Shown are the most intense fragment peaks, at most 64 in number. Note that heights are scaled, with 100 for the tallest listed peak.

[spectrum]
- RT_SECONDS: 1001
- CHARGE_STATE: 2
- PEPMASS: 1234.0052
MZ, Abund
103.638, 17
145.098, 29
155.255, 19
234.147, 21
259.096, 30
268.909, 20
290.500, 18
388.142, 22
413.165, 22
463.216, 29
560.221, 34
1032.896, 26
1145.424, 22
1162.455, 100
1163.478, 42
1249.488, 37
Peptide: TAEEELSSGGEQSPENEDDNDSK
Conf.: tentative, 60%
Annotated peaks: a(2) (145.098), y(2) (234.147), int EE (259.096), b(4)-H2O (413.165), y(4) (463.216), b(5) (560.221), y(10)-NH3 (1145.424), y(10) (1162.455), y(11) (1249.488)

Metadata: Material from Saccharomyces cerevisiae was analysed. Protease for the digest: trypsin. Fragmentation technique: HCD.